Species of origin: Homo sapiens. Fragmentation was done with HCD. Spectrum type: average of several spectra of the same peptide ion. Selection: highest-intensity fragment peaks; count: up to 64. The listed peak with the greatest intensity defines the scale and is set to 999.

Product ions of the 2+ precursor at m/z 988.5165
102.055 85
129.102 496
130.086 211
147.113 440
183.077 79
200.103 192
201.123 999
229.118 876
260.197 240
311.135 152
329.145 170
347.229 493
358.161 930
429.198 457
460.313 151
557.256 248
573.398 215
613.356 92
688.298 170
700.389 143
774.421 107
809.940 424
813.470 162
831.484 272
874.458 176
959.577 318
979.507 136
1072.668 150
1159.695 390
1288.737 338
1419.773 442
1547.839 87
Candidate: DLEAQMESLKEELLSLK
Confidence in the match: confident
Could also be: n/a
Molecular formula: C85H146N20O31S
Bonds covered: 14 of 16
Organism: Homo sapiens
Fragment ions:
102.055,immonium E
129.102,y1-H2O
130.086,y1-NH3
147.113,y1
200.103,internal AQ
201.123,a2
229.118,b2
260.197,y2
311.135,internal EAQ-H2O
329.145,internal EAQ
347.229,y3
358.161,b3
429.198,b4
460.313,y4
557.256,b5
573.398,y5
688.298,b6
774.421,y13^2
809.940,y14^2
813.470,y7-H2O
831.484,y7
874.458,y15^2
959.577,y8
979.507,precursor-H2O^2
1072.668,y9
1159.695,y10
1288.737,y11
1419.773,y12
1547.839,y13